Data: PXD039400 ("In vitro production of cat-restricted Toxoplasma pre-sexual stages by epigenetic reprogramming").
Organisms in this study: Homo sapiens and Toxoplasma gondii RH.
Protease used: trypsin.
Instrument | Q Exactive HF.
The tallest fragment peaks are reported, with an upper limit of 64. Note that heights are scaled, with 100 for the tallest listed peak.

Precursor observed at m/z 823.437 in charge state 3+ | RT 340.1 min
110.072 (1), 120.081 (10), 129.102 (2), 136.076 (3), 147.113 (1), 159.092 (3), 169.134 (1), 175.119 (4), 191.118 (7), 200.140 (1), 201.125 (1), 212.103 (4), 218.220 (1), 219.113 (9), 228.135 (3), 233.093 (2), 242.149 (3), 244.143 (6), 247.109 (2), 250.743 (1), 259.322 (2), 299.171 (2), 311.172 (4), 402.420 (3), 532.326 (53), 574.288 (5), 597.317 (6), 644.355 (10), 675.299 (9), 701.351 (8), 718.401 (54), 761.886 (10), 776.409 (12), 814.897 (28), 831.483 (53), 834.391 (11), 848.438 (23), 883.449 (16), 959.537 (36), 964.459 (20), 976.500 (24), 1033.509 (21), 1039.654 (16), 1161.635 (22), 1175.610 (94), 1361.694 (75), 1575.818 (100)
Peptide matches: {"FALNPNVHTLWSEQLWPFLR": 0.90}
Elemental formula: C119H170N30O28 | Theoretical neutral mass: 2467.2801 Da | Matched intensity: 72% | Bonds covered: 9 of 19 | From protein: HEAT repeat-containing protein (BN1205_024070, B9PGR6) | Position in protein: 787-806 | Neutral mass: 2467.289 Da | Residues whose order the peaks leave open: F1-A2, L3-H8, T9-L10, S12-E13, P17-L19
Interpreted peaks:
110.072 1 immonium H
120.081 10 immonium F
129.102 2 unassigned
136.076 3 unassigned
147.113 1 unassigned
159.092 3 immonium W
169.134 1 unassigned
175.119 4 y1
191.118 7 a2
200.140 1 LN-CO internal
201.125 1 unassigned
212.103 4 NP internal
218.220 1 unassigned
219.113 9 b2
228.135 3 LN internal
233.093 2 unassigned
242.149 3 QL internal
244.143 6 unassigned
247.109 2 unassigned
250.743 1 unassigned
259.322 2 unassigned
299.171 2 ALN internal
311.172 4 PNV internal
402.420 3 unassigned
532.326 53 y4
574.288 5 unassigned
597.317 6 unassigned
644.355 10 unassigned
675.299 9 unassigned
701.351 8 unassigned
718.401 54 y5
761.886 10 unassigned
776.409 12 unassigned
814.897 28 unassigned
831.483 53 y6
834.391 11 unassigned
848.438 23 y13-NH3++
883.449 16 unassigned
959.537 36 y7
964.459 20 unassigned
976.500 24 b9-H2O
1033.509 21 unassigned
1039.654 16 unassigned
1161.635 22 unassigned
1175.610 94 y9
1361.694 75 y10
1575.818 100 y12